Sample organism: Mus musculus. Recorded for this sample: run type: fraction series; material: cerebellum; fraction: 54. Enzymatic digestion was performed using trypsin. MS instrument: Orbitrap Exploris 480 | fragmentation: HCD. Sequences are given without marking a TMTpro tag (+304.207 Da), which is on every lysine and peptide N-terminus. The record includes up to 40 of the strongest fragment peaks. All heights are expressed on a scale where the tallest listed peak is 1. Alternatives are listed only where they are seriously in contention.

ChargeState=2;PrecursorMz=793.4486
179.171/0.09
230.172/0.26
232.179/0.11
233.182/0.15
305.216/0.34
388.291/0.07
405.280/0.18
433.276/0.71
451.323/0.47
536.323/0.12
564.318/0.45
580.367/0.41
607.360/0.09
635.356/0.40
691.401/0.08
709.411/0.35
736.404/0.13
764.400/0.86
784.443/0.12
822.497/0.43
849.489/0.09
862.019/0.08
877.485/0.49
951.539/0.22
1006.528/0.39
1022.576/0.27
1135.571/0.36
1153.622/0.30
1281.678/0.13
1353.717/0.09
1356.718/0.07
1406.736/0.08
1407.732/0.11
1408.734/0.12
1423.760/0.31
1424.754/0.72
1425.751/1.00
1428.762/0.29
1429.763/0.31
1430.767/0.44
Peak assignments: 451.323 (y1 +K), 580.367 (y2 +E), 709.411 (y3 +E), 822.497 (y4 +L), 951.539 (y5 +E), 1022.576 (y6 +A), 1153.622 (y7 +M), 433.276 (b1 +Q), 564.318 (b2 +M), 635.356 (b3 +A), 764.400 (b4 +E), 877.485 (b5 +L), 1006.528 (b6 +E), 1135.571 (b7 +E), 691.401 (y3-H2O), 405.280 (a1), 536.323 (a2), 607.360 (a3), 736.404 (a4), 849.489 (a5), 784.443 (p-H2O(2+)), 305.216 (tag ion)
Best candidate: QMAELEEK (confidence 99%)
Calculated monoisotopic mass: 1584.8678 Da | Mass error: +9.3 ppm | Matched intensity: 62% | Bond coverage: 7 of 7 | Protein: Protein unc-13 homolog C (Unc13c, Q8K0T7) | Residues: 979-986